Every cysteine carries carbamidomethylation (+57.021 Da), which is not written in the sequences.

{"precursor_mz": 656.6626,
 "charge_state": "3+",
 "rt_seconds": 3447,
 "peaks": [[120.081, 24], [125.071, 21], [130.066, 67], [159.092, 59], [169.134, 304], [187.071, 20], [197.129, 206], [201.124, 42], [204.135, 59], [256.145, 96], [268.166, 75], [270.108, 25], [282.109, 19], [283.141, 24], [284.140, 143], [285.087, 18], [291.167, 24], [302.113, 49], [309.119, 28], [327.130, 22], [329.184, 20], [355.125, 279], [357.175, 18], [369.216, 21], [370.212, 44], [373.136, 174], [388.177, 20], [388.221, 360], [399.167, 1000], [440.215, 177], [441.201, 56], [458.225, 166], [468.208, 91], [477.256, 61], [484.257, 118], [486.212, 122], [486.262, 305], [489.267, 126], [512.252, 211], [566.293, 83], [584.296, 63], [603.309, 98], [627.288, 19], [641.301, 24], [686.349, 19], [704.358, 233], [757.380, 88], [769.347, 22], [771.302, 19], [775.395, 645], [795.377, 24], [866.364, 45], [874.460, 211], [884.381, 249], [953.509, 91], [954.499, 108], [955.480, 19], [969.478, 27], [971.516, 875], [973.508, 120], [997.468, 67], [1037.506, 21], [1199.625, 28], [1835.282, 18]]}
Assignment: EGADIPWDIPVATNTPSGK
Posterior probability: 99%
PTMs: none | Calculated mass: 1966.9636 Da | Mass error: +1.2 ppm | Bonds covered: 13 of 18 | Source protein: Sialic acid-binding Ig-like lectin 12 (SIGLEC12, Q96PQ1) | Taxon: Homo sapiens
Fragment ions:
imm. W: 159.092
PV-CO internal: 169.134
b(2): 187.071
PV internal: 197.129
y(2): 204.135
PW-CO internal: 256.145
PVA internal: 268.166
PW internal: 284.140
y(3): 291.167
WD internal: 302.113
b(4)-H2O: 355.125
GADI internal: 357.175
PVAT internal: 369.216
y(4)-H2O: 370.212
b(4): 373.136
y(4): 388.221
PWD internal: 399.167
b(5)-H2O: 468.208
y(10)-H2O^2: 477.256
y(10)^2: 486.262
y(5): 489.267
DIPW internal: 512.252
y(6): 603.309
y(7)-H2O: 686.349
y(7): 704.358
y(8)-H2O: 757.380
b(7): 769.347
y(8): 775.395
b(8)-H2O: 866.364
y(9): 874.460
b(8): 884.381
y(10)-H2O: 953.509
y(10)-NH3: 954.499
y(10): 971.516
b(9): 997.468
y(12): 1199.625

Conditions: The sample is from Homo sapiens. Digestion was done with trypsin. These are HCD spectra.